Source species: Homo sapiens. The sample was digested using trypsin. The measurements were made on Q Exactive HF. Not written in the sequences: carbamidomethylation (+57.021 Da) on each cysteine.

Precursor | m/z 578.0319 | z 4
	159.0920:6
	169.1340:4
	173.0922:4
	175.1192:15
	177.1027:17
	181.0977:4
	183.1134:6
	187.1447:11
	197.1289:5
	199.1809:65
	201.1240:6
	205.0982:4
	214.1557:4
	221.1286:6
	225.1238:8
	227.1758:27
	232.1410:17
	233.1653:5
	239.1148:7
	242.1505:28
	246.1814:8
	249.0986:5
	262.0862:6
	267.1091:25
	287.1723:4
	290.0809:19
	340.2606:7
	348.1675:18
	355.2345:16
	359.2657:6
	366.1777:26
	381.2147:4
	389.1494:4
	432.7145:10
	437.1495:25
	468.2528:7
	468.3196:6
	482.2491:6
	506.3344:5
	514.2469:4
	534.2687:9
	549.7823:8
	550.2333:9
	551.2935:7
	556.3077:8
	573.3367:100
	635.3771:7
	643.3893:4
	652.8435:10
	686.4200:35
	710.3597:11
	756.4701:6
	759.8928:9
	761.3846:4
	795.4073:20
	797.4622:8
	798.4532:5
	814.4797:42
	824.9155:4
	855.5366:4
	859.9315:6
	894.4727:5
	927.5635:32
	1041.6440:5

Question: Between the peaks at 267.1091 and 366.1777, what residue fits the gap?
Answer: For a gap of 99.0686, the match is valine (V), with residue mass 99.0684.

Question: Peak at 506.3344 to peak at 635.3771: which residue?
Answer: Here the gap is 129.0427, a match for glutamate (E) with its residue mass of 129.0426.

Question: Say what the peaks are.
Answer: y2 = 246.1814, y3 = 359.2657, y4 = 506.3344, y5 = 635.3771, y6 = 795.4073, y7 = 894.4727, b2 = 267.1091, b3 = 366.1777, b5 = 534.2687, b8++ = 432.7145, b9++ = 482.2491, b2-H2O = 249.0986, b3-H2O = 348.1675, a2 = 239.1148

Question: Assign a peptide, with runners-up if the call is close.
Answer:
1) HEVPAKSDVYCEVCEFLVK - confident, 99%
Likely also present: LLLQIPSTIR/2 at m/z 577.37, with y1 = 175.1192, b2 = 227.1758, b3 = 340.2606, b4 = 468.3196, y5 = 573.3367, y6 = 686.4200, y7 = 814.4797, y8 = 927.5635